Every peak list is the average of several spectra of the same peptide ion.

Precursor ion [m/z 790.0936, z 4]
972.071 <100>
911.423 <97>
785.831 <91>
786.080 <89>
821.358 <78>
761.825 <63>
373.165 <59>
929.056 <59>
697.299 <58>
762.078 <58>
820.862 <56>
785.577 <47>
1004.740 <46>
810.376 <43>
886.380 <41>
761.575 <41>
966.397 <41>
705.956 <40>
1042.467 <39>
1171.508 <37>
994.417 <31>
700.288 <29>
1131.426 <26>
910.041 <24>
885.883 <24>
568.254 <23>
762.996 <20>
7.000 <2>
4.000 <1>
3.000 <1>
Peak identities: 972.071 = y24+++; 911.423 = y7; 785.831 = precursor-NH3++++; 786.080 = precursor-NH3++++ isotope; 821.358 = y13++ isotope; 373.165 = b3; 929.056 = y23+++; 697.299 = y5; 820.862 = y13++; 785.577 = precursor-H2O++++; 810.376 = y6; 886.380 = y21+++; 705.956 = b18+++; 1042.467 = y8; 1171.508 = y9; 1131.426 = b10; 910.041 = y22+++; 568.254 = y4
Shortlist: {"DKEGAENEEEEKEPEDKEMTLEEYEK": "90%"}
Molecular formula: C130H201N31O58S; Bond coverage: 12 of 25; Stretches of unproven order: D1-K2, E6-E10, E11-E13, P14-K17, E23-K26

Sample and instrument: The sample is from Zea mays. Dissociation method: CID.